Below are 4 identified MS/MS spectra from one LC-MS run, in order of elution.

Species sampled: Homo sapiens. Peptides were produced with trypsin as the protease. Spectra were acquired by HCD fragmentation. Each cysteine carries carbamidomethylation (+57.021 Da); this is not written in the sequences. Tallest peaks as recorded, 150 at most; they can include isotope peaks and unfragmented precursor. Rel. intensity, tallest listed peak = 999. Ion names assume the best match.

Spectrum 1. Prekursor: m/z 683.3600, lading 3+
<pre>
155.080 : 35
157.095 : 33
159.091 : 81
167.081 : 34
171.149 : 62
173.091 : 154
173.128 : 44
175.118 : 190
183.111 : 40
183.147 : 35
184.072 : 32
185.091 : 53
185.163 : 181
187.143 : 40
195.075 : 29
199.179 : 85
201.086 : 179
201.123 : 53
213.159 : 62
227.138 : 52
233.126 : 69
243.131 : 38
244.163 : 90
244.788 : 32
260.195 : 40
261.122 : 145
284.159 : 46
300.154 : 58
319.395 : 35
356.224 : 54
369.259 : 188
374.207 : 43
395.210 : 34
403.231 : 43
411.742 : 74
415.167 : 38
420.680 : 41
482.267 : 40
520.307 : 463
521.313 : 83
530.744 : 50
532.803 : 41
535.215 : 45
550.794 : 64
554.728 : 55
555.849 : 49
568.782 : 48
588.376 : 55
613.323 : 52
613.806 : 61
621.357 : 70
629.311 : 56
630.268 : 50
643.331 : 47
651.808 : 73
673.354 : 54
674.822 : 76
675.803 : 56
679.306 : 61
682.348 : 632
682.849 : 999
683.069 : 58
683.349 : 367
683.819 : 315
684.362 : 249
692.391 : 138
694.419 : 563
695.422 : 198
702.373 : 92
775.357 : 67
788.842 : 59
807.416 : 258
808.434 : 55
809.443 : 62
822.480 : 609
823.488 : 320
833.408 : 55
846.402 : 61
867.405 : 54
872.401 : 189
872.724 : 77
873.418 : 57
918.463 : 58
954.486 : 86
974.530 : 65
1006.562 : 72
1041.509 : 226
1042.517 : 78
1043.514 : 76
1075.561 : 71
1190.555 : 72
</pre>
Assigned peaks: [(155.08, "AT-H2O internal"), (157.10, "PS-CO internal"), (167.08, "PS-H2O internal"), (173.09, "AT internal"), (185.09, "PS internal"), (185.16, "a(2)"), (213.16, "b(2)"), (233.13, "PY-CO internal"), (260.20, "y(2)"), (261.12, "PY internal"), (369.26, "b(3)"), (374.21, "PYI internal"), (395.21, "y(7)-H2O++"), (403.23, "b(7)-NH3++"), (411.74, "b(7)++"), (482.27, "RPLD internal"), (520.31, "y(4)"), (521.31, "y(4) iso1"), (621.36, "y(5)"), (692.39, "y(6)"), (694.42, "b(6)"), (695.42, "b(6) iso1"), (807.42, "y(7)"), (822.48, "b(7)"), (823.49, "b(7) iso1"), (954.49, "y(8)"), (1006.56, "b(9)"), (1041.51, "y(9)"), (1042.52, "y(9) iso1"), (1043.51, "y(9) iso2")]
Sequence: VIRPLDQPSSFDATPYIK picked at isotope +1 (confidence 0.90)
Modified residues: none; Measured neutral mass: 2047.058 Da (M+1 peak)

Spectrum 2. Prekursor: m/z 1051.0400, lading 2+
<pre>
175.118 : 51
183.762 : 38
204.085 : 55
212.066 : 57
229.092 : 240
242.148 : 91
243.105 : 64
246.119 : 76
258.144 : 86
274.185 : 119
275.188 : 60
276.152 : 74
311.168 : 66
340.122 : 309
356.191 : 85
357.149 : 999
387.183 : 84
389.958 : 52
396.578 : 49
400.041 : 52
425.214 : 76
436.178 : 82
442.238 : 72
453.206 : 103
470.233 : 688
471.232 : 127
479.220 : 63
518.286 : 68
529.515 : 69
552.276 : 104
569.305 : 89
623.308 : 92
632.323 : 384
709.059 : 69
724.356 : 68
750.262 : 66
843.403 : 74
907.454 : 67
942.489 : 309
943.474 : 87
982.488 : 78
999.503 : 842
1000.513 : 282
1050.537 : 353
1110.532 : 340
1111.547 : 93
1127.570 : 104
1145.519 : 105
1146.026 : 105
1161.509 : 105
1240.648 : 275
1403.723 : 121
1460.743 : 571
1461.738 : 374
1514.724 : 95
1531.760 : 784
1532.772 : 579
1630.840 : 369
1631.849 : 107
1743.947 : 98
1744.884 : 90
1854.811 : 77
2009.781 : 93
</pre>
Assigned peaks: [(212.07, "b(2)-NH3"), (229.09, "b(2)"), (242.15, "QL internal"), (258.14, "y(2)-H2O"), (276.15, "y(2)"), (311.17, "PNV internal"), (340.12, "b(3)-NH3"), (356.19, "NQL internal"), (357.15, "b(3)"), (387.18, "y(3)-H2O"), (425.21, "PNVN internal"), (442.24, "a(4)"), (453.21, "b(4)-NH3"), (470.23, "b(4)"), (471.23, "b(4) iso1"), (518.29, "y(4)"), (552.28, "b(5)-NH3"), (569.31, "b(5)"), (623.31, "b(6)-NH3"), (632.32, "y(5)"), (843.40, "b(8)-NH3"), (942.49, "y(8)"), (982.49, "y(9)-NH3"), (999.50, "y(9)"), (1000.51, "y(9) iso1"), (1050.54, "parent++"), (1110.53, "y(10)-NH3"), (1127.57, "y(10)"), (1240.65, "y(11)"), (1403.72, "y(12)"), (1460.74, "y(13)"), (1461.74, "y(13) iso1"), (1514.72, "y(14)-NH3"), (1531.76, "y(14)"), (1532.77, "y(14) iso1"), (1630.84, "y(15)"), (1631.85, "y(15) iso1"), (1743.95, "y(16)")]
Sequence: NNQLVAGYLQGPNVNLEEK picked at isotope +1 (confidence 0.90)
Modified residues: none; Measured neutral mass: 2100.065 Da (M+1 peak)

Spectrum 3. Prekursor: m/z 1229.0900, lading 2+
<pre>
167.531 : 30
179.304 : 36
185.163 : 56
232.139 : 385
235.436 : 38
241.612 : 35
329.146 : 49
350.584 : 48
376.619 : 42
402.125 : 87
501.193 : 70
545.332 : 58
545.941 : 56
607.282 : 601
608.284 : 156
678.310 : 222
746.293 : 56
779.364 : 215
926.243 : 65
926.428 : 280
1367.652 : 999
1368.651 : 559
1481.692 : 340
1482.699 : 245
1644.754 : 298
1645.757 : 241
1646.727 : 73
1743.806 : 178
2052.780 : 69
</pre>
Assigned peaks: [(185.16, "a(2)"), (232.14, "y(2)"), (402.13, "NDGD internal"), (607.28, "y(5)"), (608.28, "y(5) iso1"), (678.31, "y(6)"), (779.36, "y(7)"), (926.43, "y(8)"), (1367.65, "y(13)"), (1368.65, "y(13) iso1"), (1481.69, "y(14)"), (1482.70, "y(14) iso1"), (1644.75, "y(15)"), (1645.76, "y(15) iso1"), (1743.81, "y(16)")]
Sequence: VLVNDGDVYNPSTGVFTAPYDGR picked at isotope +1 (confidence 0.85)
Modified residues: none; Measured neutral mass: 2456.165 Da (M+1 peak)

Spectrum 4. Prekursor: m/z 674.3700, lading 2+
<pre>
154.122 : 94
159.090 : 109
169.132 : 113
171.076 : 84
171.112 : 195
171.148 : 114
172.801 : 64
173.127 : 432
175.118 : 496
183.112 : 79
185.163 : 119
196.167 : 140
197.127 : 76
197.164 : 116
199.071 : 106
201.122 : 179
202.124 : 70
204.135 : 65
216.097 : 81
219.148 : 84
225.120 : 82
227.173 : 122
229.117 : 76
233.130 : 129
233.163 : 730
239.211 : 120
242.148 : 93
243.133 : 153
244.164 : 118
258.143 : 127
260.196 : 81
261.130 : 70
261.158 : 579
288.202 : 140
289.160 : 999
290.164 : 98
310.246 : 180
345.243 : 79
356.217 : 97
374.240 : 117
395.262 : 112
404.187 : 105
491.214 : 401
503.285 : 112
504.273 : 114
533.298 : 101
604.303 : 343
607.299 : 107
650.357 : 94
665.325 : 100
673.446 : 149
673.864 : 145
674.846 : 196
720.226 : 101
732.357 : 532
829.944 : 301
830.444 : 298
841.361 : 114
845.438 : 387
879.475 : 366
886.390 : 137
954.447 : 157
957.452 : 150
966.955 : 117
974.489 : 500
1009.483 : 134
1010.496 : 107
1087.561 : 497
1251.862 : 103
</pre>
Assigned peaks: [(173.13, "IS-CO internal"), (175.12, "y(1)"), (183.11, "IS-H2O internal"), (201.12, "IS internal"), (225.12, "LE-H2O internal"), (227.17, "LL internal"), (233.16, "a(2)"), (242.15, "LQ internal"), (243.13, "LE internal"), (261.16, "b(2)"), (289.16, "y(2)"), (290.16, "y(2) iso1"), (356.22, "LLE internal"), (374.24, "b(3)"), (404.19, "y(3)"), (491.21, "y(4)"), (503.29, "b(4)"), (604.30, "y(5)"), (732.36, "y(6)"), (845.44, "y(7)"), (957.45, "y(8)-NH3"), (974.49, "y(8)"), (1087.56, "y(9)")]
Sequence: FLLELQISN[+0.9840]NR (confidence 0.90) or FLLELQISNN[+0.9840]R (confidence 0.10)
The fragments leave the site open.
Modified residues: deamidation on N9; Error: +4.5 ppm; Measured neutral mass: 1346.725 Da